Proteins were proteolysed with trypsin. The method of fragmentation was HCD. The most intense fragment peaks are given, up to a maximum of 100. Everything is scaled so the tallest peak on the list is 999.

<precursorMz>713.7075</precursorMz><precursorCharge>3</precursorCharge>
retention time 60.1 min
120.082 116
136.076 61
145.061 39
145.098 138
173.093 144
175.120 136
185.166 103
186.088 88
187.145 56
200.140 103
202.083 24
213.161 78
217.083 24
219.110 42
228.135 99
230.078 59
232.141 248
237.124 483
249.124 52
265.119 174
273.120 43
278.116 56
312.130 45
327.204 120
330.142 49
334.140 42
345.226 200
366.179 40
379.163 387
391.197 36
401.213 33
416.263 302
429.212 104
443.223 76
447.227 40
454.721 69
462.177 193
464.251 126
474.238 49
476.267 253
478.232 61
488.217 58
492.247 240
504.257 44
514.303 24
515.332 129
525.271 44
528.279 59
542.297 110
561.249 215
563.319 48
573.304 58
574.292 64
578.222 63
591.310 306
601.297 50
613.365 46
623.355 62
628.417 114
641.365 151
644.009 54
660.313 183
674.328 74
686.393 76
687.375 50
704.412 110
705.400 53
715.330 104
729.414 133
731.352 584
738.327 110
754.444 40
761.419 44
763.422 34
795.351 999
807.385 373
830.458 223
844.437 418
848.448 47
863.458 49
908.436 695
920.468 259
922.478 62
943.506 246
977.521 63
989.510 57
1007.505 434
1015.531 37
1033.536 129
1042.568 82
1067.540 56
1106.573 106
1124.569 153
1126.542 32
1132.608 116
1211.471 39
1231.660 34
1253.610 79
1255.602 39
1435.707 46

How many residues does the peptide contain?
It has 20 residues.

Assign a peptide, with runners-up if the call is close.
TYNIVLGSGQVVLGM[Oxidation]DMGLR, 0.98

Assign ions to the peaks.
  136.076 imm Y
  145.061 GS internal
  175.120 y1
  185.166 IV-CO internal
  186.088 GQ internal
  200.140 NI-CO internal
  202.083 GSG internal
  213.161 IV internal
  228.135 NI internal
  237.124 a2
  265.119 b2
  273.120 SGQ internal
  278.116 YN internal
  327.204 NIV internal
  330.142 GSGQ internal
  345.226 y3
  379.163 b3
  391.197 YNI internal
  454.721 y8²⁺
  464.251 a4
  474.238 b4-H2O
  476.267 y4
  492.247 b4
  504.257 y9²⁺
  563.319 a5
  573.304 b5-H2O
  574.292 b5-NH3
  591.310 b5
  674.328 y6-CH4SO
  686.393 b6-H2O
  687.375 b6-NH3
  731.352 y7-CH4SO
  738.327 y6
  761.419 b7
  795.351 y7
  844.437 y8-CH4SO
  848.448 b8
  908.436 y8
  943.506 y9-CH4SO
  1007.505 y9
  1015.531 b10-H2O
  1033.536 b10
  1106.573 y10
  1132.608 b11
  1435.707 y14